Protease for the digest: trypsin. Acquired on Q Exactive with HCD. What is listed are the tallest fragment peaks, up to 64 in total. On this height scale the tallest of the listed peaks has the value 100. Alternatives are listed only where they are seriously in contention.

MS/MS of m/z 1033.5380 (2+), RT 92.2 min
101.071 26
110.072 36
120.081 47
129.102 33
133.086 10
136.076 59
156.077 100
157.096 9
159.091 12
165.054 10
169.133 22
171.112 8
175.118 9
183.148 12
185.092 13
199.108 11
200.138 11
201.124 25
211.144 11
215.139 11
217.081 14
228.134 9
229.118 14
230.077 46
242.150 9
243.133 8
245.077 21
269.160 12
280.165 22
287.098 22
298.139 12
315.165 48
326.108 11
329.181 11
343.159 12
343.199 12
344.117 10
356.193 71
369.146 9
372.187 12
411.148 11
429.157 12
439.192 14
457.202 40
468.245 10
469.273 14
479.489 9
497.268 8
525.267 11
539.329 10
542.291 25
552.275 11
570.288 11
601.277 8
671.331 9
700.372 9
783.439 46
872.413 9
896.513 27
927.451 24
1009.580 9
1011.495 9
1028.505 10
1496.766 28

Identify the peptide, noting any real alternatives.
GGDIGGITEEQLISNLISIH
Reliability: 99%

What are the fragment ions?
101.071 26 immonium Q
110.072 36 immonium H
120.081 47 unassigned
129.102 33 unassigned
133.086 10 unassigned
136.076 59 unassigned
156.077 100 y1
157.096 9 unassigned
159.091 12 unassigned
165.054 10 unassigned
169.133 22 unassigned
171.112 8 unassigned
175.118 9 unassigned
183.148 12 unassigned
185.092 13 unassigned
199.108 11 unassigned
200.138 11 unassigned
201.124 25 unassigned
211.144 11 unassigned
215.139 11 unassigned
217.081 14 unassigned
228.134 9 int. IGG
229.118 14 unassigned
230.077 46 b3
242.150 9 unassigned
243.133 8 unassigned
245.077 21 unassigned
269.160 12 y2
280.165 22 unassigned
287.098 22 unassigned
298.139 12 unassigned
315.165 48 a4
326.108 11 unassigned
329.181 11 int. GGIT
343.159 12 b4
343.199 12 unassigned
344.117 10 unassigned
356.193 71 y3
369.146 9 unassigned
372.187 12 unassigned
411.148 11 unassigned
429.157 12 unassigned
439.192 14 b6-18
457.202 40 b6
468.245 10 unassigned
469.273 14 y4
479.489 9 unassigned
497.268 8 unassigned
525.267 11 unassigned
539.329 10 unassigned
542.291 25 a7
552.275 11 b7-18
570.288 11 b7
601.277 8 unassigned
671.331 9 b8
700.372 9 unassigned
783.439 46 y7
872.413 9 unassigned
896.513 27 y8
927.451 24 unassigned
1009.580 9 unassigned
1011.495 9 unassigned
1028.505 10 unassigned
1496.766 28 y13

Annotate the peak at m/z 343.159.
Assignment for m/z 343.159: b4, i.e. the first 4 residues (GGDI), charge 1+.